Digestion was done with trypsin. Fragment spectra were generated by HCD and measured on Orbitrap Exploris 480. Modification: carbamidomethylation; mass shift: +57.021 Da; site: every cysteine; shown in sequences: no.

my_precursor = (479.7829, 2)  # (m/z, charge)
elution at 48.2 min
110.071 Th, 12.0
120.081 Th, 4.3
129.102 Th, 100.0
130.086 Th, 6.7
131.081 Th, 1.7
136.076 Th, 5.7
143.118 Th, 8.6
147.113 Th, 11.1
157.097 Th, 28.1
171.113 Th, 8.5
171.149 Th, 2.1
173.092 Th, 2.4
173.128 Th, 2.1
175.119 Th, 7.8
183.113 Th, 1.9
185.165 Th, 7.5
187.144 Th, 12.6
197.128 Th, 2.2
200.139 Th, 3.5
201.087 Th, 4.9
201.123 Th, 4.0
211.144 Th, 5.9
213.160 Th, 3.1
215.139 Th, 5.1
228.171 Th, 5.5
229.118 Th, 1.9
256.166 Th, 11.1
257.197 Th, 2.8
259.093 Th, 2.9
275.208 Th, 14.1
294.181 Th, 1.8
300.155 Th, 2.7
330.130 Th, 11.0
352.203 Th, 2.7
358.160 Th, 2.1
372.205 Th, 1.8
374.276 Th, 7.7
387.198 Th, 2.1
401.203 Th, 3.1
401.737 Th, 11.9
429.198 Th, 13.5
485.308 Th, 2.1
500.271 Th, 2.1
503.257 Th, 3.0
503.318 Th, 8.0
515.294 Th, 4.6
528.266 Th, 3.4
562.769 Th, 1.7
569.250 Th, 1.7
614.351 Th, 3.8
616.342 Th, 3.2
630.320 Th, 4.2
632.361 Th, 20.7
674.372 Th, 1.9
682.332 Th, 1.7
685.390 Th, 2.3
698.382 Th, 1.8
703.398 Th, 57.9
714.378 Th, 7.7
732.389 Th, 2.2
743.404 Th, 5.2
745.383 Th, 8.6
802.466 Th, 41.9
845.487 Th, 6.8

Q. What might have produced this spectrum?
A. {"GVVAEEVKK": 0.99}

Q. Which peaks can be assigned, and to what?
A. 147.113 is y1 | 275.208 is y2 | 374.276 is y3 | 503.318 is y4 | 632.361 is y5 | 703.398 is y6 | 352.203 is y6++ | 802.466 is y7 | 401.737 is y7++ | 157.097 is b2 | 256.166 is b3 | 130.086 is y1-NH3 | 257.197 is y2-H2O | 485.308 is y4-H2O | 614.351 is y5-H2O | 685.390 is y6-H2O | 129.102 is a2 | 228.171 is a3 | 143.118 is internal VA-CO | 171.113 is internal VA | 173.092 is internal AE-CO | 201.087 is internal AE | 201.123 is internal EV-CO | 229.118 is internal EV | 259.093 is internal EE | 300.155 is internal VAE | 330.130 is internal AEE | 358.160 is internal EEV | 429.198 is internal VAEE

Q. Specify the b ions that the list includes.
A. b2 and b3.